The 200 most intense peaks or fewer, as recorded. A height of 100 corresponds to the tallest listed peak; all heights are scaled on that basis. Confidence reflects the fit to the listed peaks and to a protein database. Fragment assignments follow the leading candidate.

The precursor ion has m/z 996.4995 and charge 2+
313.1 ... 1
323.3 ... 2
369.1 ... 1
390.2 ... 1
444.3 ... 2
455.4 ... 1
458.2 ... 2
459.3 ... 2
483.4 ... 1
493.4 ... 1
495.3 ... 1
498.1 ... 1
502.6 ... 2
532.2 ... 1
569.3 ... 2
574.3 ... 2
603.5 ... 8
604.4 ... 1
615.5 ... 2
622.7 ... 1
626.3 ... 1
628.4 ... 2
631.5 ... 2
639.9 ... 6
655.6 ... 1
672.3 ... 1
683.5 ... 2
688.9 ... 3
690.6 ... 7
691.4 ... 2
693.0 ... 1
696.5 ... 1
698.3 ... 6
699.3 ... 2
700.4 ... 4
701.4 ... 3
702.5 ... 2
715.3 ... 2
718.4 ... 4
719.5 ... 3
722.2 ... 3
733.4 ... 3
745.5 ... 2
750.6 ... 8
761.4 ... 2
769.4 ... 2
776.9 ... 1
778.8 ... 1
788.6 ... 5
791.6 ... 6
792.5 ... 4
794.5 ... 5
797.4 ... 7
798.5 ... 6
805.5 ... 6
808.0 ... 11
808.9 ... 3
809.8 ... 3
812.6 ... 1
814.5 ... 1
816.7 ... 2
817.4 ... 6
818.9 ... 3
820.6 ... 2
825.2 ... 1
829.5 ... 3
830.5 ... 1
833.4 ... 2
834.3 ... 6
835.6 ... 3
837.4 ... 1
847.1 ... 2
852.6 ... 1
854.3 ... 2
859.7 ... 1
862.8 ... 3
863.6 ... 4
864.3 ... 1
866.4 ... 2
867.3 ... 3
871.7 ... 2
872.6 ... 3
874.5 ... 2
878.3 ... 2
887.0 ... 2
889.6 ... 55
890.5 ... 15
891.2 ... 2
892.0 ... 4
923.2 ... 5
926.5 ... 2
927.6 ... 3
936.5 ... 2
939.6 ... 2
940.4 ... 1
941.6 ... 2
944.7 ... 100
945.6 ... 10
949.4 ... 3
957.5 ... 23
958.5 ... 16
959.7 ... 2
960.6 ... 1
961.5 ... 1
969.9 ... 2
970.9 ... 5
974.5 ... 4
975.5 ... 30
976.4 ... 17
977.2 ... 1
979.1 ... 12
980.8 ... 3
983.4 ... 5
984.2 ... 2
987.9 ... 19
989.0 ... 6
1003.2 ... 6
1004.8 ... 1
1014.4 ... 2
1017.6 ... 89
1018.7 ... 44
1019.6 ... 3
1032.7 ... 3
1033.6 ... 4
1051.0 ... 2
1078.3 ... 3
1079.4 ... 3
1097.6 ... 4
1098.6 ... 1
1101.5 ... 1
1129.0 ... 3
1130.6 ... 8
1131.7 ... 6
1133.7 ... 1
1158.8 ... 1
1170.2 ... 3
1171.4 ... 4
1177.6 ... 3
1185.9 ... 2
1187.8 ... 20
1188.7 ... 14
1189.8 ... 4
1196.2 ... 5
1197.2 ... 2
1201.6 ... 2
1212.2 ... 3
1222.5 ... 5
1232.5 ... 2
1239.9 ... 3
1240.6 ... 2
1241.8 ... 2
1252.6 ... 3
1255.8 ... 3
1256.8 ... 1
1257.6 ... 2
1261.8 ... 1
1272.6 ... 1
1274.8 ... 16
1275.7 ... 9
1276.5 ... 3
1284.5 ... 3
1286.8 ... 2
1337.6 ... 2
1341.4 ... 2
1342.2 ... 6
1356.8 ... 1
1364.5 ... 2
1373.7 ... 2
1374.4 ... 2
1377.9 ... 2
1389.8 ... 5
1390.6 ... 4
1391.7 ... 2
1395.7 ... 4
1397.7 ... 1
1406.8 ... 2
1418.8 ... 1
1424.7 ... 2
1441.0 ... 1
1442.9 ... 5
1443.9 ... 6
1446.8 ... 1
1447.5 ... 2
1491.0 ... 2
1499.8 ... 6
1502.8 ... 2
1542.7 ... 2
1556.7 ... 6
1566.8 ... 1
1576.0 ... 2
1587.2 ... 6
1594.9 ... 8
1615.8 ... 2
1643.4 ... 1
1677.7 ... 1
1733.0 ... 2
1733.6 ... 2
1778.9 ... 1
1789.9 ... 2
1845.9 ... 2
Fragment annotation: 603.5: y6, 791.6: y8 +TS, 1017.6: y10 +PE, 1130.6: y11 +L, 1187.8: y12 +G, 1274.8: y13 +S, 1442.9: y15 +PA, 1499.8: y16 +G, 750.6: y16(2+), 808.0: y17(2+) +D, 889.6: y18(2+) +Y, 718.4: b7, 805.5: b8 +S, 975.5: b10 +GL, 1389.8: b14, 1733.0: b18, 700.4: b7-H2O, 957.5: b10-H2O, 987.9: precursor-H2O(2+), 604.4: y6 isotope, 958.5: b10-H2O isotope, 976.4: b10 isotope, 1018.7: y10 isotope, 1131.7: y11 isotope, 1188.7: y12 isotope, 1275.7: y13 isotope, 1390.6: b14 isotope
Possible peptides:
1) TIYDGPASGLPETSGQGTLK | secure, 99%
Formula: C86H138N22O32
Precursor error: -0.2 ppm
Intensity explained: 44%
Bond coverage: 11 of 19
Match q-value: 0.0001

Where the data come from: The sample originates from Eubacterium limosum. Sample details: strain: ATCC 8486; genome: CP019962.1; material: cells; treatment: gamma-butyrobetaine as growth substrate; dose: 50 mM; medium: defined anaerobic low salt medium. The proteins were cleaved with trypsin. Instrument: Orbitrap Fusion. Low-resolution MS/MS; allow 0.5 m/z on fragment masses.